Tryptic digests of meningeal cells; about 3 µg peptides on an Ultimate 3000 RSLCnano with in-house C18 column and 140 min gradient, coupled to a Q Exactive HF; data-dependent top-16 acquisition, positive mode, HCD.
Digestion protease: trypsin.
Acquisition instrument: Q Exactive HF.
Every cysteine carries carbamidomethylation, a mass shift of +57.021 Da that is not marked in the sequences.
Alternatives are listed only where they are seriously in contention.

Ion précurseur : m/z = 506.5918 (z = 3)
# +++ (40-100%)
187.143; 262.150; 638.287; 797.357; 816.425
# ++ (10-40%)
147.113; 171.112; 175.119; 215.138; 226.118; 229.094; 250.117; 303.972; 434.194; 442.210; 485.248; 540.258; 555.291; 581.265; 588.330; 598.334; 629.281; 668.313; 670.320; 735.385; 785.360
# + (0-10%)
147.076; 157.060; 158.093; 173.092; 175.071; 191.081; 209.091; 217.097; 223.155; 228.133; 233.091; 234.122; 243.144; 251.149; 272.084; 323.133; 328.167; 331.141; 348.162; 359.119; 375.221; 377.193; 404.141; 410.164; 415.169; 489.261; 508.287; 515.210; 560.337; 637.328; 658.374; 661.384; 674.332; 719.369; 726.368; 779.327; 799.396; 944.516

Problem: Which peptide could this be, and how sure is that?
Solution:
* GLSSDNKPMVNLDK: secure

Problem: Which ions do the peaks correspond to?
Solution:
* 147.113 = y1
* 171.112 = b2
* 328.167 = internal-PMV
* 375.221 = y3
* 404.141 = internal-SSDN
* 442.210 = internal-PMVN
* 489.261 = y4
* 555.291 = internal-PMVNL
* 588.330 = y5
* 670.320 = internal-PMVNLD
* 674.332 = y12++
* 719.369 = y6
* 799.396 = b8
* 816.425 = y7
* 944.516 = y8

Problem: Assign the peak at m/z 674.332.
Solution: Ion y12++ is the peak at m/z 674.332: the last 12 residues (SSDNKPMVNLDK), charge 2+.

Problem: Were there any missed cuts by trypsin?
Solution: Missed sites: 0.

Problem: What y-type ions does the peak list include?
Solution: y1, y3, y4, y5, y6, y7, y8 and y12.

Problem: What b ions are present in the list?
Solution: b2 and b8.